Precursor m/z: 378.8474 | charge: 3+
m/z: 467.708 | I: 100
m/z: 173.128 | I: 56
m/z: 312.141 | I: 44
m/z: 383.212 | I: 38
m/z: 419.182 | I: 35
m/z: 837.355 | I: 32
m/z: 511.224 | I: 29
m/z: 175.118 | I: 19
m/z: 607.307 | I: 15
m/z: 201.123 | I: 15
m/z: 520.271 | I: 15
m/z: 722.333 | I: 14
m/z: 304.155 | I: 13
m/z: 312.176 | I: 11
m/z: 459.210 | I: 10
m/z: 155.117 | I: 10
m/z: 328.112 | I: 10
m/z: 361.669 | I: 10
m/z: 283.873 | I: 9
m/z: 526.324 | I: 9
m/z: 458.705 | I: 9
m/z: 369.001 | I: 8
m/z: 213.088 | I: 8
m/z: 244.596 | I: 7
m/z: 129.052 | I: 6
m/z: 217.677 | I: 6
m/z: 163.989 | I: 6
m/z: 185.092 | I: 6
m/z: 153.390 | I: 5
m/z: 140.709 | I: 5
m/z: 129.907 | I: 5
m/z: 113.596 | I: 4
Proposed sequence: LSPDDSHAHR 99%
Modifications: none | Chemical formula: C46H71N17O17 | Calculated mass: 1133.5214 Da | Protein: Sialidase-4 (NEU4, Q8WWR8) | Residues: 44-53 | Order not shown by the fragments: none
Fragment annotation:
173.128	a2+
175.118	y1+
185.092	int SP
201.123	b2+
213.088	int PD
304.155	y5++
312.141	y8+++
312.176	y2+
328.112	int PDD
361.669	y6++
383.212	y3+
419.182	y7++
458.705	y8-H2O++
459.210	y8-H2O++ isotope
467.708	y8++
511.224	y9++
520.271	y4+
607.307	y5+
722.333	y6+
837.355	y7+

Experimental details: Organism(s): Homo sapiens. The protease used was trypsin. Tandem mass spectra were obtained by HCD.